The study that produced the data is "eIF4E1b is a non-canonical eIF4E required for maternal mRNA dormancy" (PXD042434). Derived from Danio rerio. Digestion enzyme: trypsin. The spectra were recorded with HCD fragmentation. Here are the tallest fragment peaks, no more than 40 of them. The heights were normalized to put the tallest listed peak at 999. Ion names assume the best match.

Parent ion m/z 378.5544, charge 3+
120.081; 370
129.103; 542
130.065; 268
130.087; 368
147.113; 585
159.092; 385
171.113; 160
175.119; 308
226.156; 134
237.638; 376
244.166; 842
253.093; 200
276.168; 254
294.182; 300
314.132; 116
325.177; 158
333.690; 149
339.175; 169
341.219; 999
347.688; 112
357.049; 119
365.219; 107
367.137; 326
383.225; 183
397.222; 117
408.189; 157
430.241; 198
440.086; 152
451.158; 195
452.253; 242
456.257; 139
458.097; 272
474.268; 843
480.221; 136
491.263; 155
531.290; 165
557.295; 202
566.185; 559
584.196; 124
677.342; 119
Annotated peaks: y1 +K at 147.11, y2 +P at 244.17, y3 +P at 341.22, y3 2+ at 171.11, b5 2+ at 347.69, b6 2+ +V at 397.22, y1-H2O at 129.10, y1-NH3 at 130.09, y2-H2O at 226.16, b4-NH3 at 491.26, b5-NH3 at 677.34, b5-NH3 2+ at 339.18, internal VPP at 294.18, imm(W) at 159.09
Peptide: KIHEWVPPK [very strong]
Theoretical neutral mass: 1132.6393 Da
Bond coverage: 4 of 8
Protein match: NADH dehydrogenase [ubiquinone] 1 alpha subcomplex subunit 12 (ndufa12, Q498W6)
Position in protein: 134-142